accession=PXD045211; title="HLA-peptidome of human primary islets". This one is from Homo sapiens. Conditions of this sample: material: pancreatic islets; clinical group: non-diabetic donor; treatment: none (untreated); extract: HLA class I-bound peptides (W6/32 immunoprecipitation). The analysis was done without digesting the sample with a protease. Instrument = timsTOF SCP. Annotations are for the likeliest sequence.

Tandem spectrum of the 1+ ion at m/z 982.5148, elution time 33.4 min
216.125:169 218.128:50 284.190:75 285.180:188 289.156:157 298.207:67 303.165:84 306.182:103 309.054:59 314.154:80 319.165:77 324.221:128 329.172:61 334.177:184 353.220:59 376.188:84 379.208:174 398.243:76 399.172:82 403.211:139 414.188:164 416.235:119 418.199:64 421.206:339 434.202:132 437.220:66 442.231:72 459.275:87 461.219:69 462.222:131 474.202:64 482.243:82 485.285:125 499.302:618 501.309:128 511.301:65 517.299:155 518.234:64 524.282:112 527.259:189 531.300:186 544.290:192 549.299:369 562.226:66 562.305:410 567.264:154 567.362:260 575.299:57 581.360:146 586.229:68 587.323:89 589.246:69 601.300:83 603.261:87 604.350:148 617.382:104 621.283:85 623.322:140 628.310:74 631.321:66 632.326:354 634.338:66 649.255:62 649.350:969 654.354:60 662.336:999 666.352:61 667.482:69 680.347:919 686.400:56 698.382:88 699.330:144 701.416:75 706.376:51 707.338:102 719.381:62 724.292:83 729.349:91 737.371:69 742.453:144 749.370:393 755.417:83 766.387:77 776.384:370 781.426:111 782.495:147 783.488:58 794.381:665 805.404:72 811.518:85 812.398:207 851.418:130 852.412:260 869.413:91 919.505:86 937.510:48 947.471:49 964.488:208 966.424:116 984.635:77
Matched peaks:
303.165,y3
434.202,y4
562.305,y5
649.350,y6
812.398,y7
334.177,b3
421.206,b4
549.299,b5
680.347,b6
794.381,b7
851.418,b8
631.321,y6-H2O
632.326,y6-NH3
403.211,b4-H2O
531.300,b5-H2O
662.336,b6-H2O
776.384,b7-H2O
306.182,a3
766.387,a7
964.488,parent-H2O
461.219,internal-SKMN
Leading candidate: GLYSKMNGL (0.99)
Modified residues: none
Molecular formula: C43H71N11O13S
Calculated monoisotopic mass: 981.4954 Da
Error: +12.4 ppm
Backbone bonds with an ion: 7 of 8
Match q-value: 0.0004
Protein match: Transcription factor GATA-6 (GATA6, Q92908)
Residues: 415-423
Taxon: Homo sapiens
Neutral mass: 981.508 Da
Residues the ladder does not order: G1-L2